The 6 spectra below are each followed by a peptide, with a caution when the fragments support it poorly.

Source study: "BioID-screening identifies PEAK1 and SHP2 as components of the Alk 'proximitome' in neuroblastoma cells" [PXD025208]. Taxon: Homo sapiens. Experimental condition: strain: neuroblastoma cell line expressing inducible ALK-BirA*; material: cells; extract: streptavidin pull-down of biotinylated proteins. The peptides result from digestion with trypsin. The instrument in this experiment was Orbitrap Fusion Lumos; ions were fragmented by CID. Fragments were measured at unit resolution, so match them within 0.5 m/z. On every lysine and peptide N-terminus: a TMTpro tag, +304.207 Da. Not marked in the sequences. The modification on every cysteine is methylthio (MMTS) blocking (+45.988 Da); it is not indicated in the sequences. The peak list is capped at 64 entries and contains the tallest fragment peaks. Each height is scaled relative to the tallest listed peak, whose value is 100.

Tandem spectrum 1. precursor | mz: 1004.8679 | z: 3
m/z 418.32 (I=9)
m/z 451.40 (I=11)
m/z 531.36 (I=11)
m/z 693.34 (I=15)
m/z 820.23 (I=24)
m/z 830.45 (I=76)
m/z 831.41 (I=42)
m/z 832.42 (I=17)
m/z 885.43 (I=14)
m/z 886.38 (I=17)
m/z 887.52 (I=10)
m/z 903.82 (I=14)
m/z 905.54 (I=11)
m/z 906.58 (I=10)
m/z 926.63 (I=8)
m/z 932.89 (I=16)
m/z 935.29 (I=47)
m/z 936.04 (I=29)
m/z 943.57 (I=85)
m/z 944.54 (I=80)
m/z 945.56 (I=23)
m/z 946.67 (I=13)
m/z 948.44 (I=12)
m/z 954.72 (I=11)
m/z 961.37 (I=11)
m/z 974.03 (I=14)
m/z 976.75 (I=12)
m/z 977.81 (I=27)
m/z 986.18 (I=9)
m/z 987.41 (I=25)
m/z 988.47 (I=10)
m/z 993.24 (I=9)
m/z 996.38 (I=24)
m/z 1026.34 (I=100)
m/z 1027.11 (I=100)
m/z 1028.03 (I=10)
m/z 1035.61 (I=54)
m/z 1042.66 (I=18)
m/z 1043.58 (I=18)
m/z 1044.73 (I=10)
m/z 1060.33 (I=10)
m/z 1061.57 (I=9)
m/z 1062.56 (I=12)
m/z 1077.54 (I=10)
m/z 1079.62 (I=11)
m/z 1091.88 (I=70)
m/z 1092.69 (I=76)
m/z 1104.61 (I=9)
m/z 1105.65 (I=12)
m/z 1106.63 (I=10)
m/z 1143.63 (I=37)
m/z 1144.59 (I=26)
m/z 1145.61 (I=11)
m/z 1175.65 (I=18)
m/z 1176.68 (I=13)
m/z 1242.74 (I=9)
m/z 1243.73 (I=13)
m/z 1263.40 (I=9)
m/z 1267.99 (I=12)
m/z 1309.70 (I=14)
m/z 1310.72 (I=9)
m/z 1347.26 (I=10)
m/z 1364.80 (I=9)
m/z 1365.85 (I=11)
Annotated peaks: 1026.34: b17-H2O++, 943.57: y9, 830.45: y8, 1091.88: b18++, 935.29: b15++, 831.41: y8 13C, 1143.63: y11, 820.23: b13++, 1175.65: b20++, 1043.58: b7-H2O, 1042.66: y10, 885.43: b14++, 1309.70: b9, 948.44: b6, 1044.73: b7-H2O 13C, 1310.72: b9 13C, 1242.74: y12
Candidates: {"QMLPSSITM(+15.99)SQGGMVTVIPATVVTSR isolated at M+1": "75%", "QMLPSSITMSQGGM(+15.99)VTVIPATVVTSR isolated at M+1": "10%"}
The site of the modification is ambiguous.
From protein: TOX high mobility group box family member 4 (TOX4, O94842)
Organism: Homo sapiens

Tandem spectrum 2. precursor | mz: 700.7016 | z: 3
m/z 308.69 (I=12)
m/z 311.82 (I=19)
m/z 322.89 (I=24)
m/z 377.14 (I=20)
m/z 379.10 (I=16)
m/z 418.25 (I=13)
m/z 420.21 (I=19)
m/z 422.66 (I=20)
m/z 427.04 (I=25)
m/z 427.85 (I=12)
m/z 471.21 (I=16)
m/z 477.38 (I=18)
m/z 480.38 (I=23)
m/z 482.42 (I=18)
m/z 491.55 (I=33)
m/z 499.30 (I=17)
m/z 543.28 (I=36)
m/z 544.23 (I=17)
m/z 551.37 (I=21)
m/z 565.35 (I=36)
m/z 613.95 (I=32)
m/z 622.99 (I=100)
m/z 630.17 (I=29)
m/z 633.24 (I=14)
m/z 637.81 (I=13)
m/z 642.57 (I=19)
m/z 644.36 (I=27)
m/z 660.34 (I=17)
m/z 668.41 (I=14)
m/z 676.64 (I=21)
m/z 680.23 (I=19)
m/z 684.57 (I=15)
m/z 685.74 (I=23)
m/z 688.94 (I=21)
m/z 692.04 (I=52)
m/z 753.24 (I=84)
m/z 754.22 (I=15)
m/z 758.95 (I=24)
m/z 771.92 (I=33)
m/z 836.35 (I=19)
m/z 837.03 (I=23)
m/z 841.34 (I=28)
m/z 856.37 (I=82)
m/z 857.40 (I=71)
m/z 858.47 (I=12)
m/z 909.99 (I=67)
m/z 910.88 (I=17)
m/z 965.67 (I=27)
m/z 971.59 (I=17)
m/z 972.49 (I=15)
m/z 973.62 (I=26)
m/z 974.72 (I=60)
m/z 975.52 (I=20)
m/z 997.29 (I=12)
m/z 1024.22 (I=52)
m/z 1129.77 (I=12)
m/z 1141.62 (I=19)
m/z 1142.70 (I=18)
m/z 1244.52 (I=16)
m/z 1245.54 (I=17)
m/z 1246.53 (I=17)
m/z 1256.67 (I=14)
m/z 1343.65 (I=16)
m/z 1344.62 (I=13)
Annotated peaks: 622.99: b9++, 856.37: y8, 565.35: b8++, 543.28: y10++, 613.95: b9-H2O++, 841.34: y16++, 644.36: b3, 322.89: b3++, 480.38: b6++, 422.66: b5++, 420.21: b1, 1141.62: y11, 971.59: y9, 660.34: y6, 1244.52: b9, 379.10: b4++, 1343.65: y13, 1256.67: y12, 1344.62: y13 13C
Candidates: {"DSHLSN(+0.98)GLDPVAETAIR": "98%"}
PTMs: deamidation on N6
Chemical formula: C83[13C]7H147N23[15N]2O32
Precursor error: +0.5 ppm
Share of listed intensity explained: 33%
Bonds covered: 9 of 16
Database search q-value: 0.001
From protein: Phospholipid transfer protein C2CD2L (C2CD2L, O14523)
Organism: Homo sapiens

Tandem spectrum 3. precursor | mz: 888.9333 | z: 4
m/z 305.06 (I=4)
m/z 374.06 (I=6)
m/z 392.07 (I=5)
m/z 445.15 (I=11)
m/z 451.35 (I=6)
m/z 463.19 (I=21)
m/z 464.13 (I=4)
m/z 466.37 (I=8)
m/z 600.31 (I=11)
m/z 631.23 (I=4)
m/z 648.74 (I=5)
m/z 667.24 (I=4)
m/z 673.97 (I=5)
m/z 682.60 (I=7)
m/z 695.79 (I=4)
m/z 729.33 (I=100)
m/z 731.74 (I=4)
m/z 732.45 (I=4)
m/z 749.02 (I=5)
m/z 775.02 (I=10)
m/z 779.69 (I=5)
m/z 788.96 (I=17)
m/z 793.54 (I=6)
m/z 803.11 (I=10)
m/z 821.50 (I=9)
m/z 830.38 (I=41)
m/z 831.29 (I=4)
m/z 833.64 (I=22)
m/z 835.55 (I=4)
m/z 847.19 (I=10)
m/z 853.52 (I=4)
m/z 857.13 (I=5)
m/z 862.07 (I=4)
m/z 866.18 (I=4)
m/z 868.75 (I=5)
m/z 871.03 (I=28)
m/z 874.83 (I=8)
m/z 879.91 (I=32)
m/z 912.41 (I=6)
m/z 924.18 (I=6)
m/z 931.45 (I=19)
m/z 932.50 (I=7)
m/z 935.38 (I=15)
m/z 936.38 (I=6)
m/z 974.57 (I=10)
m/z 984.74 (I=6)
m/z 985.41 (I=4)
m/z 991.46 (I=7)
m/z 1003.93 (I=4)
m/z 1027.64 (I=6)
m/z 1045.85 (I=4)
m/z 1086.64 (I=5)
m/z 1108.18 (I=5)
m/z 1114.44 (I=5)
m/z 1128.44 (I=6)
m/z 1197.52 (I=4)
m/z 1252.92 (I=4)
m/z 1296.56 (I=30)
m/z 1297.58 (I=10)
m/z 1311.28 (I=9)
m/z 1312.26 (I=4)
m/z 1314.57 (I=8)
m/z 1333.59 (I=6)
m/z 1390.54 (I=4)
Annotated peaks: 729.33: y3-H2O, 833.64: b13-H2O++, 931.45: y5, 935.38: y14++, 600.31: y2, 974.57: b15++ or b6-H2O, 803.11: y12++, 1311.28: b22++, 466.37: y5++, 932.50: y5 13C, 984.74: y15++, 451.35: y1, 924.18: b14++, 732.45: b4-H2O, 853.52: y13++
Candidates: {"SQTEEITSTTDSVYTGGTEVMVPSFCK isolated at M+1": "99%"}
PTMs: only the fixed ones
Chemical formula: C139[13C]14H245N31[15N]4O54S3
Share of listed intensity explained: 37%
Bonds covered: 7 of 26
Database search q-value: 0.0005
From protein: E3 SUMO-protein ligase RanBP2 (RANBP2, P49792)
Organism: Homo sapiens

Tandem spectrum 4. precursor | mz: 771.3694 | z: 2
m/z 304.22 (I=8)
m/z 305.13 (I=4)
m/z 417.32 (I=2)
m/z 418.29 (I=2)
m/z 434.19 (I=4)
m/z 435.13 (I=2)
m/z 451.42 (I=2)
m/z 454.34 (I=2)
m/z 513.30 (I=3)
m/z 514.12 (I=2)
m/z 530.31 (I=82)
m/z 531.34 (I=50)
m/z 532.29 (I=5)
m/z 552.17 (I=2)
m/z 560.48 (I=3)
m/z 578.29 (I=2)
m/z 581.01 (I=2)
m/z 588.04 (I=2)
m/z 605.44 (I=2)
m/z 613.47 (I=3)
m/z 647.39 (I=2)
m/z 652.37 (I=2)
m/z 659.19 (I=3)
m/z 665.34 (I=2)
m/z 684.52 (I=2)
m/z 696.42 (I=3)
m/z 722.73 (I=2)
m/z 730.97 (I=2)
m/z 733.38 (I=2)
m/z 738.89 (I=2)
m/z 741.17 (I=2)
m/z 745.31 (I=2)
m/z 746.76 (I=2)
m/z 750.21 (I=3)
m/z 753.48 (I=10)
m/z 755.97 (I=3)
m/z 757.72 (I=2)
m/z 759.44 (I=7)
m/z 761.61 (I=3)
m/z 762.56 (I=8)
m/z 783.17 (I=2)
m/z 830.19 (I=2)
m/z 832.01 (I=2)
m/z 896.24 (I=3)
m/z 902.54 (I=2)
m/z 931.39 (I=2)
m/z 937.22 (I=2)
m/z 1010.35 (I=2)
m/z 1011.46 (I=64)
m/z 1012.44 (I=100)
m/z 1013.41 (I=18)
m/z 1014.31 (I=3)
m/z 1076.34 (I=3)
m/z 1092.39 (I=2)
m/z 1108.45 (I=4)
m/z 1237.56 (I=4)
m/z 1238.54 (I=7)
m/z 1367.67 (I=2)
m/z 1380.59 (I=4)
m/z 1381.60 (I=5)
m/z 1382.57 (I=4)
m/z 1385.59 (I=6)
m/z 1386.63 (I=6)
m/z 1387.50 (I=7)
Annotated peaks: 530.31: y4, 1011.46: b6, 304.22: y2, 1237.56: b8, 434.19: b1, 1108.45: b7, 513.30: y4-NH3, 696.42: b3
Candidates: {"ECLSLDPEER isolated at M+1": "95%"}
PTMs: only the fixed ones
Chemical formula: C57[13C]7H106N14[15N]2O23S2
Share of listed intensity explained: 34%
Bonds covered: 5 of 9
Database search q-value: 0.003
From protein: Nuclear receptor coactivator 7 (NCOA7, Q8NI08)
Organism: Homo sapiens

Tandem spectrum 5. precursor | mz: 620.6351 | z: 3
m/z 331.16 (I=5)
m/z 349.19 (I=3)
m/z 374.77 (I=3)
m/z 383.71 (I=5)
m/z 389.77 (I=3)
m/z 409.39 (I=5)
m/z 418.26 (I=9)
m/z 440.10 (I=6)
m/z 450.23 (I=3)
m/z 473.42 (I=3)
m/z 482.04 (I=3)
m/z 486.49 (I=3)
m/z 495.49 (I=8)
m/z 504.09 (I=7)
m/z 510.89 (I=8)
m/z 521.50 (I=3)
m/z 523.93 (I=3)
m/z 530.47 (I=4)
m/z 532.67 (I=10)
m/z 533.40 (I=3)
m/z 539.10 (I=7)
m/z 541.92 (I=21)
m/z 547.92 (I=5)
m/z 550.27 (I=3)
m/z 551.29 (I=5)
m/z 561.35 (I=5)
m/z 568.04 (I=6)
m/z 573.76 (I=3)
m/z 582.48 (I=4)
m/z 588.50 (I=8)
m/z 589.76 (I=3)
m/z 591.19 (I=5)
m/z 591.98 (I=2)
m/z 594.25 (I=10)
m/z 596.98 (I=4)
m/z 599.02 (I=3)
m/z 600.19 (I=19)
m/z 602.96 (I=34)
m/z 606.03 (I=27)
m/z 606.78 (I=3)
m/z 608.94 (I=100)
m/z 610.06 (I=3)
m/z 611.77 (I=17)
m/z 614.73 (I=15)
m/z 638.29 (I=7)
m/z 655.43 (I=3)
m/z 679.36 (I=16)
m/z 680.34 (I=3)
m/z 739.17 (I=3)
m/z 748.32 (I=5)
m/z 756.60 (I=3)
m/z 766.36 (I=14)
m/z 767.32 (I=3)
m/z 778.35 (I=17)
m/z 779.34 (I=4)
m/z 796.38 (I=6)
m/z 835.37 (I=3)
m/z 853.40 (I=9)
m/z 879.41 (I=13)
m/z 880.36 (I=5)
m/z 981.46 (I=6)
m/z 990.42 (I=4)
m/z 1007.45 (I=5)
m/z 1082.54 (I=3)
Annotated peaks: 602.96: b10-H2O++, 611.77: b10++, 778.35: y8-H2O, 679.36: b4, 614.73: precursor-H2O+++, 766.36: b5, 879.41: y9, 532.67: b8++, 853.40: b6, 638.29: y6, 981.46: b7, 796.38: y8, 547.92: y11++, 1007.45: y10, 331.16: y3-H2O, 551.29: y5, 880.36: y9 13C, 748.32: b5-H2O, 450.23: y4, 680.34: b4 13C, 835.37: b6-H2O, 349.19: y3, 550.27: b3, 767.32: b5 13C
Candidates: {"TGSESSQT(-18.01)GTSTTSSR": "80%", "TGSESSQTGT(-18.01)STTSSR": "5%"}
The site of the modification is ambiguous.
From protein: Eukaryotic translation initiation factor 4B (EIF4B, P23588)
Organism: Homo sapiens

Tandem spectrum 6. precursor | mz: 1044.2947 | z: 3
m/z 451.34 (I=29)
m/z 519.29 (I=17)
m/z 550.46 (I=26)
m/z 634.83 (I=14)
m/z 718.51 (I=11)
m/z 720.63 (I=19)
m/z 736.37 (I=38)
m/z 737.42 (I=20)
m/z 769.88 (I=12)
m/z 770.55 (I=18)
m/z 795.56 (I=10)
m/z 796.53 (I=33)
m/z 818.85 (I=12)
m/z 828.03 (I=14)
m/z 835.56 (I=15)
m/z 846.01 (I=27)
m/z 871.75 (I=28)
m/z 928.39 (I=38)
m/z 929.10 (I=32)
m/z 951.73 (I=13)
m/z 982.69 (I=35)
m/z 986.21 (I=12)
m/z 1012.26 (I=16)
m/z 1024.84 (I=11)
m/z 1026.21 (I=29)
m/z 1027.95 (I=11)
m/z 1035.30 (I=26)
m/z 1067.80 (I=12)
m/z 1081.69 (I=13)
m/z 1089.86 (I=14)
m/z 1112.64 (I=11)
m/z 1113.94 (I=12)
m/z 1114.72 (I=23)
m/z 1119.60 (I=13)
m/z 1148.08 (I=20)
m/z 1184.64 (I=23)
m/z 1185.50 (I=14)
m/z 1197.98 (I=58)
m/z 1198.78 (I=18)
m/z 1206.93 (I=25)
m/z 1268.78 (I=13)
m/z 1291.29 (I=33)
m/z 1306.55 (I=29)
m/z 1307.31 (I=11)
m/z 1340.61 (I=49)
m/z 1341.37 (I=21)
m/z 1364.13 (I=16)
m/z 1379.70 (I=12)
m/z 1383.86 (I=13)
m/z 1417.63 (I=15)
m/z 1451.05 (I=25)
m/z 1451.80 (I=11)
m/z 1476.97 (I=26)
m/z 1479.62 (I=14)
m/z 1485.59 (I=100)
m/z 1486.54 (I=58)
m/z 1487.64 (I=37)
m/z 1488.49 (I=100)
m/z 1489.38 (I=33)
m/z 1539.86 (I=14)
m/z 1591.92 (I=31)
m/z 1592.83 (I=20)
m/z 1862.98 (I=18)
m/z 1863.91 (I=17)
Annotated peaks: 1197.98: b14++, 1340.61: b16++, 736.37: y3, 796.53: b9++, 1591.92: b9, 1306.55: y15++, 451.34: y1, 846.01: b10++, 550.46: y2, 1476.97: b8, 737.42: y3 13C, 1148.08: b13++, 1592.83: b9 13C, 720.63: y7++, 1862.98: b12, 1863.91: b12 13C, 519.29: b2, 1364.13: y16++, 835.56: y4, 951.73: b3, 769.88: y8++, 718.51: y3-H2O
Candidates: {"VDKPSEIVDVGDKVWVK isolated at M+1": "99%"}
PTMs: only the fixed ones
Chemical formula: C119[13C]28H241N25[15N]8O39
Share of listed intensity explained: 35%
Bonds covered: 11 of 16
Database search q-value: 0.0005
From protein: Zinc finger CCHC domain-containing protein 17 (ZCCHC17, Q9NP64)
Organism: Homo sapiens